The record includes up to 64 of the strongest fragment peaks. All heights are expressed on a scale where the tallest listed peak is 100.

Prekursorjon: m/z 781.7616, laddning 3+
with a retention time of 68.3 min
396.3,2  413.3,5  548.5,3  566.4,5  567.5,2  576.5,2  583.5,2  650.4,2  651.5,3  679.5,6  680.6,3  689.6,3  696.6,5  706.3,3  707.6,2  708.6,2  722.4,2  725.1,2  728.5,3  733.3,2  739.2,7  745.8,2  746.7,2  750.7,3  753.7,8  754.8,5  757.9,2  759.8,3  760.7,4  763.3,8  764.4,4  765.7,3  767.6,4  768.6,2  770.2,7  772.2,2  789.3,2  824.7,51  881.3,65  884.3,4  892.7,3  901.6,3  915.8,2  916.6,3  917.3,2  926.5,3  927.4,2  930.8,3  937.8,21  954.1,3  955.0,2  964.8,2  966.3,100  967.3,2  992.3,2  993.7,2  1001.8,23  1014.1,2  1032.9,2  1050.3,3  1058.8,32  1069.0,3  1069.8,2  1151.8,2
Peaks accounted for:
* 993.7 = y8
* 689.6 = y12^2
* 753.7 = y13^2
* 824.7 = y15^2
* 881.3 = y16^2
* 937.8 = y17^2
* 966.3 = y18^2
* 1001.8 = y19^2
* 1058.8 = y20^2
* 413.3 = b5
* 583.5 = b7
* 696.6 = b8
* 767.6 = b9
* 396.3 = b5-17
* 566.4 = b7-17
* 679.5 = b8-17
* 567.5 = b7-17 iso1
* 680.6 = b8-17 iso1
* 768.6 = b9 iso1
Call: GAVNAGLLAAQILSAFDEDLARK
Est. probability: 99%
Mods: none; Elemental formula: C103H171N29O33; Mass error: +1.5 ppm; Neutral mass: 2342.263 Da

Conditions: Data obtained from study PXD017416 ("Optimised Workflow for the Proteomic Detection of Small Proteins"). The origin of the sample is Bacillus subtilis subsp. subtilis str. 168. Conditions of this sample: strain: 168 trp+; material: cells (intracellular proteins); extract: Lys-C digest; method: LTQ Orbitrap Elite, CID. Tandem mass spectra were obtained by CID. Fragment m/z values are accurate only to about 0.5.